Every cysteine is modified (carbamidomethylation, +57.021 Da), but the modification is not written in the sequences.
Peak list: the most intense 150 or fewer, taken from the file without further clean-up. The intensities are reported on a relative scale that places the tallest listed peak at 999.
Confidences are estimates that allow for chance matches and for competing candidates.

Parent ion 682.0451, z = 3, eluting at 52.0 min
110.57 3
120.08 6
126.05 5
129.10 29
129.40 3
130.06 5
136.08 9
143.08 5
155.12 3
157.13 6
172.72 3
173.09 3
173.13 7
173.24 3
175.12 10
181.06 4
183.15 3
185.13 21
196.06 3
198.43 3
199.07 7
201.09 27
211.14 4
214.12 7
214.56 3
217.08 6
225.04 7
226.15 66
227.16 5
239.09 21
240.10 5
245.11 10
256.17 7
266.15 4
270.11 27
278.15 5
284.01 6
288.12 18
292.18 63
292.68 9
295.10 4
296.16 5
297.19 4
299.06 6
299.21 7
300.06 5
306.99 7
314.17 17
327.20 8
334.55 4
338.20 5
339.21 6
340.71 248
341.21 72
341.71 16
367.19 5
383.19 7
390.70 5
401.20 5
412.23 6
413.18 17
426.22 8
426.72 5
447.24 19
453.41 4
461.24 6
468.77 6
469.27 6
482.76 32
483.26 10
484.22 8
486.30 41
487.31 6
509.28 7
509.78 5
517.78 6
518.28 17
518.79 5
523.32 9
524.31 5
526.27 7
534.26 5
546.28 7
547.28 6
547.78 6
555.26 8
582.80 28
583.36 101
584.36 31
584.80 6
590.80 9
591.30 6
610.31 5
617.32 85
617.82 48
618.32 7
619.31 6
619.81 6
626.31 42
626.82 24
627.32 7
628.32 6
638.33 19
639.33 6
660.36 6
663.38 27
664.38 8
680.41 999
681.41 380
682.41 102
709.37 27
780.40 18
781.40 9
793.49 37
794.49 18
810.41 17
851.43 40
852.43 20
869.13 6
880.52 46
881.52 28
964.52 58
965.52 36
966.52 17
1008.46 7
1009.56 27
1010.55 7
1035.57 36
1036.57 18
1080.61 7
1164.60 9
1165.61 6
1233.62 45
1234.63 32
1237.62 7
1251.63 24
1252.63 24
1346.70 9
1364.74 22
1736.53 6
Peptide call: PKPWEAAALAESLPPPTLR (confidence 0.99)
Modifications: none; Elemental formula: C95H150N24O26; Theoretical neutral mass: 2043.1153 Da; Precursor mass error: -0.9 ppm; Bond coverage: 14 of 18; Order not shown by the fragments: P1-K2, P3-W4, P16-L18
Annotation: 175.12 = y(1) | 486.30 = y(4) | 583.36 = y(5) | 292.18 = y(5)^2+ | 680.41 = y(6) | 340.71 = y(6)^2+ | 793.49 = y(7) | 880.52 = y(8) | 1009.56 = y(9) | 1080.61 = y(10) | 226.15 = b(2) | 509.28 = b(4) | 638.33 = b(5) | 709.37 = b(6) | 780.40 = b(7) | 390.70 = b(7)^2+ | 851.43 = b(8) | 426.22 = b(8)^2+ | 964.52 = b(9) | 482.76 = b(9)^2+ | 1035.57 = b(10) | 518.28 = b(10)^2+ | 1164.60 = b(11) | 582.80 = b(11)^2+ | 1251.63 = b(12) | 626.31 = b(12)^2+ | 469.27 = y(4)-NH3 | 663.38 = y(6)-NH3 | 1233.62 = b(12)-H2O | 617.32 = b(12)-H2O^2+ | 1346.70 = b(13)-H2O | 143.08 = int AA | 157.13 = int AL-CO | 173.09 = int EA-CO | 183.15 = int LP-CO | 185.13 = int AL | 199.07 = int ES-H2O | 201.09 = int EA | 211.14 = int LP | 214.12 = int AAA | 217.08 = int ES | 256.17 = int AAL | 270.11 = int AES-H2O | 288.12 = int AES | 314.17 = int LAE | 327.20 = int AAAL | 401.20 = int LAES | 413.18 = int PWE | 484.22 = int PWEA | 227.16 = b(2) isotope | 292.68 = y(5)^2+ isotope | 341.21 = y(6)^2+ isotope | 341.71 = y(6)^2+ 2nd isotope | 426.72 = b(8)^2+ isotope | 483.26 = b(9)^2+ isotope | 487.31 = y(4) isotope | 518.79 = b(10)^2+ isotope | 584.36 = y(5) isotope | 617.82 = b(12)-H2O^2+ isotope | 618.32 = b(12)-H2O^2+ 2nd isotope | 639.33 = b(5) isotope | 664.38 = y(6)-NH3 isotope | 681.41 = y(6) isotope | 682.41 = y(6) 2nd isotope | 781.40 = b(7) isotope | 794.49 = y(7) isotope | 852.43 = b(8) isotope | 881.52 = y(8) isotope | 965.52 = b(9) isotope | 966.52 = b(9) 2nd isotope | 1036.57 = b(10) isotope | 1234.63 = b(12)-H2O isotope | 1252.63 = b(12) isotope

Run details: organism=Homo sapiens. Digestion enzyme: trypsin. Method used for fragmentation: HCD.